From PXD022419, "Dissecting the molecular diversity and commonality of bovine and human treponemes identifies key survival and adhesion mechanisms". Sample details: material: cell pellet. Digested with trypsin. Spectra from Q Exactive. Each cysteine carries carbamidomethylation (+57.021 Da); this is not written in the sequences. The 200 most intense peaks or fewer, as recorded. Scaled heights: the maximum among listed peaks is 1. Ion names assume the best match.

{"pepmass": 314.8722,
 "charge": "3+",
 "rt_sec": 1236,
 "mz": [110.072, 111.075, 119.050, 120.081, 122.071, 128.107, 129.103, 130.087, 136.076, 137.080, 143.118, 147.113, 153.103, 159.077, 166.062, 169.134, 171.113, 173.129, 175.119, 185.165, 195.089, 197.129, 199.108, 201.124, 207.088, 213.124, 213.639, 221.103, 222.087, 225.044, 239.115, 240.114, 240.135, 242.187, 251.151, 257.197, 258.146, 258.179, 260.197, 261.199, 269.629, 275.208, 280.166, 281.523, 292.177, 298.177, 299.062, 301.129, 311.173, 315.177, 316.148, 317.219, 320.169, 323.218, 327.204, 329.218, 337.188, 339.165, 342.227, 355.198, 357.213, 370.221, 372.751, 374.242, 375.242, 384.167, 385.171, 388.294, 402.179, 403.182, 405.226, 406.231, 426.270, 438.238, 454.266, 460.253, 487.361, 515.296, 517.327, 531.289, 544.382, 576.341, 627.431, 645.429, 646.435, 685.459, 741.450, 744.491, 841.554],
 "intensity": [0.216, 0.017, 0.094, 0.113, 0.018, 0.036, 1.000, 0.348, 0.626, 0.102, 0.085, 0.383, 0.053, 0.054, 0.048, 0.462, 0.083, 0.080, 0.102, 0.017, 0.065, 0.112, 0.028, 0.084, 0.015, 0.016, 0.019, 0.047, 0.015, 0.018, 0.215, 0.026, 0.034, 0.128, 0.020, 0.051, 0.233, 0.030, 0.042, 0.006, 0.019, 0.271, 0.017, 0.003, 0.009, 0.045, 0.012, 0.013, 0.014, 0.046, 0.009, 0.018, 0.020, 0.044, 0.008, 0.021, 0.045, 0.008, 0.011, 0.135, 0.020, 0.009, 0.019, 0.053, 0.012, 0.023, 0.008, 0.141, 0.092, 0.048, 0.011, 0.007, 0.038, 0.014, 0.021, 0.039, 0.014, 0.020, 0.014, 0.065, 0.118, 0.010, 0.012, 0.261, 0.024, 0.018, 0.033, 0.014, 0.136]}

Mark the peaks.
147.113 y(1), 275.208 y(2), 388.294 y(3), 487.361 y(4), 544.382 y(5), 645.429 y(6), 323.218 y(6)^2, 744.491 y(7), 372.751 y(7)^2, 841.554 y(8), 199.108 b(2), 298.177 b(3), 129.103 y(1)-H2O, 130.087 y(1)-NH3, 257.197 y(2)-H2O, 258.179 y(2)-NH3, 280.166 b(3)-H2O, 438.238 b(5)-H2O, 171.113 a(2), 240.135 internal-VTG-H2O, 258.146 internal-VTG, 355.198 internal-PVTG, 357.213 internal-VTGV, 454.266 internal-PVTGV, 646.435 y(6) 13C

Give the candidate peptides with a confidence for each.
TPVTGVIKK
Confidence: confident